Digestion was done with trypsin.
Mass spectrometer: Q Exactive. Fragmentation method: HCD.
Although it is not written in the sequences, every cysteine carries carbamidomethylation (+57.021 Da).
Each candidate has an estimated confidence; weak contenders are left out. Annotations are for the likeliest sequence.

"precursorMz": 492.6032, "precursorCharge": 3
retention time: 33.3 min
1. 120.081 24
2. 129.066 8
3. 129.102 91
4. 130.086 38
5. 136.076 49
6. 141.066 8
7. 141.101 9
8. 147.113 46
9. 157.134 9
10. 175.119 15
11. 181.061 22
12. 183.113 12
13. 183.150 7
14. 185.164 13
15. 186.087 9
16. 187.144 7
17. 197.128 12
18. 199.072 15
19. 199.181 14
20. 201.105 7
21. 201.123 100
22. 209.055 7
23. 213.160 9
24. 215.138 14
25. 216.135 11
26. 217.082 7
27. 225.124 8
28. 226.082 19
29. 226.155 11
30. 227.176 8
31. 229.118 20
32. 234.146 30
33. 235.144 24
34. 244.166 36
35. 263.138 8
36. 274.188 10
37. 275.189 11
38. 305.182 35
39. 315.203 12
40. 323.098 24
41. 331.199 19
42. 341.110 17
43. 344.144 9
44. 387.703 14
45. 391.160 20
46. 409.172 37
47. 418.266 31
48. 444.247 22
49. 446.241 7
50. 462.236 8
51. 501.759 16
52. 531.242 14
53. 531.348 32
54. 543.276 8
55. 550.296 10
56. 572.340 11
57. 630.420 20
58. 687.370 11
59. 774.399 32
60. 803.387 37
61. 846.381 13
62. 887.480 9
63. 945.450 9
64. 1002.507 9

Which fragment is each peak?
y1 +K 147.113; y2 +S 234.146; y3 +A 305.182; y4 +I 418.266; y5 +I 531.348; y6 +V 630.420; b5 543.276; b8 +SSE 846.381; b9 +V 945.450; y1-18 129.102; y1-17 130.086; y2-18 216.135; y4-17^2+ 201.123; b5-18^2+ 263.138

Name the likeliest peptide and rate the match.
KVGEESSEVIIASK - secure
Probable second peptide in the scan: ENDIDLSDKEAPK, charge 3, m/z 491.91; its peaks: y2 244.166; y3 315.203; y4 444.247; y5 572.340; y6 687.370; y7 774.399; y8 887.480; y9 1002.507